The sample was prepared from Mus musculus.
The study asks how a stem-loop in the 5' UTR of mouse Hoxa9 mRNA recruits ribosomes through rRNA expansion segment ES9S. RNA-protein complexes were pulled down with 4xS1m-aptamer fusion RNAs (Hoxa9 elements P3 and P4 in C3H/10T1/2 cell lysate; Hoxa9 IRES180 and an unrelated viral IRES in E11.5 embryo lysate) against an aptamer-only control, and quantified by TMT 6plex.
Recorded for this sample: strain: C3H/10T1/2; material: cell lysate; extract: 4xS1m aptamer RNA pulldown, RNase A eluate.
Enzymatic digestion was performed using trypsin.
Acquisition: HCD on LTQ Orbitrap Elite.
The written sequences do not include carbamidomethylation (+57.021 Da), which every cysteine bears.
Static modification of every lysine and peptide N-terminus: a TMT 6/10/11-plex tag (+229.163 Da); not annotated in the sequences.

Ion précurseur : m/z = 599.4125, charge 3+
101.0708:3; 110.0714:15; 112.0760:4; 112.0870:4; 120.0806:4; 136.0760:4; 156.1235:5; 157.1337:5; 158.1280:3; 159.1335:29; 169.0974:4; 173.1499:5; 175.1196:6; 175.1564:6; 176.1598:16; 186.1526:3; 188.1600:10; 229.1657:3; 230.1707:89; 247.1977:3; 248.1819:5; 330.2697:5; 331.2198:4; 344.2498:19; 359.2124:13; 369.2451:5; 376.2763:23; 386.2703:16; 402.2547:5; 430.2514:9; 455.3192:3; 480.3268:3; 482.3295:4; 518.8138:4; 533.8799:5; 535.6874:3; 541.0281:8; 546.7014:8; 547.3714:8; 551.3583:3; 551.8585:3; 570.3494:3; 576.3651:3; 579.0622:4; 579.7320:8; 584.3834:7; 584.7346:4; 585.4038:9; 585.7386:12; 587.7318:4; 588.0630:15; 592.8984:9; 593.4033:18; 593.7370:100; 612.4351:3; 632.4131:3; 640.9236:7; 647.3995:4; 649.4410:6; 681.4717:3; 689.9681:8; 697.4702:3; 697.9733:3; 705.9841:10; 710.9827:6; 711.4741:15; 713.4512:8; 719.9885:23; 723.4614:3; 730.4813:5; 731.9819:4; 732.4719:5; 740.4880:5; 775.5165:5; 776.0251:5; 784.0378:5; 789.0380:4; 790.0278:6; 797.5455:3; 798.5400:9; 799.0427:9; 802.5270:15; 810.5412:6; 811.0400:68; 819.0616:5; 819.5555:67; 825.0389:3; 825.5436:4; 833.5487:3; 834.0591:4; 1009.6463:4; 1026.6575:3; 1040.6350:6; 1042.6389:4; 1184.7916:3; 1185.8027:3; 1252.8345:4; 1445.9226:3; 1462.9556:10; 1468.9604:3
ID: RILPKPTRK
Estimated confidence: very strong
Molecular formula: C74[13C]12H153N20[15N]3O17; Monoisotopic mass: 1795.2128 Da; Bond coverage: 5 of 8; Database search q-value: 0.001; Species: Mus musculus
Labelled peaks: immonium R-17 112.0870, cleaved tag 230.1707, y1 376.2763, b1 386.2703, b2-17 482.3295, b5^2 533.8799, y6-17^2 584.3834, y6^2 592.8984, p-18^3 593.4033, p-17^3 593.7370, b3 612.4351, y7-17^2 640.9236, y7^2 649.4410, y8-17^2 697.4702, y8-17^2 M+1 697.9733, y8^2 705.9841, b8^2 710.9827, y4-17 713.4512, y4 730.4813, y6 1184.7916, y6 M+1 1185.8027